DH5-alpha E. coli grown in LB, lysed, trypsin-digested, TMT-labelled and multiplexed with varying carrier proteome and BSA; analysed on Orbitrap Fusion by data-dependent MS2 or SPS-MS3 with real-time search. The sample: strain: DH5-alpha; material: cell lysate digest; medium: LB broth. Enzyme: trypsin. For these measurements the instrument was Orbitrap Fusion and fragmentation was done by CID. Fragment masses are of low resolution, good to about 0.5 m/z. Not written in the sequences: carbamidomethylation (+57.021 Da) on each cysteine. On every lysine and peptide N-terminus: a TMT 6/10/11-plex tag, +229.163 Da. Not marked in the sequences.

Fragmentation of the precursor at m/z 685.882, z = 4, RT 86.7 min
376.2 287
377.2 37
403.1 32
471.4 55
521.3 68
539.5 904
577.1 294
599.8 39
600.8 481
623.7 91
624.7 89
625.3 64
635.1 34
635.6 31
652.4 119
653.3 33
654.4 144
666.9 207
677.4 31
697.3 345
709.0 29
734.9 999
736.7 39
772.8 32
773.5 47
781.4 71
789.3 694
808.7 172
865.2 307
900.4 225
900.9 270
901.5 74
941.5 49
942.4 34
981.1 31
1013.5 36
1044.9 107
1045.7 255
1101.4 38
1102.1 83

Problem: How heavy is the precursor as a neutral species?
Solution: It is 2739.499 Da, since (m/z − 1.00728) × 4 gives that value.

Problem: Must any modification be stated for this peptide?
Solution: Negative.

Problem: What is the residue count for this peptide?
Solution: 20 residues long.

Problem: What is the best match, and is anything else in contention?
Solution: {"LPHIPADQFPAQALACELYK": "99%"}

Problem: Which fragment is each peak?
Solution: 376.2 [y1 +K], 652.4 [y3 +LY], 781.4 [y4 +E], 941.5 [y5 +C], 471.4 [y5++], 709.0 [b11++], 772.8 [b12++ +Q], 808.7 [b13++ +A], 865.2 [b14++ +L], 900.9 [b15++ +A], 1044.9 [b17++ +CE], 521.3 [y2-H2O], 377.2 [y1 isotope], 653.3 [y3 isotope], 942.4 [y5 isotope]

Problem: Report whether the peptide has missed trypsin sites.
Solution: No missed cleavages.

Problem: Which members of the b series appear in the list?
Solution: b11, b12, b13, b14, b15 and b17.

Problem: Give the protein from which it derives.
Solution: Tryptophanase (tnaA, Q8XB34), residues 368 to 387.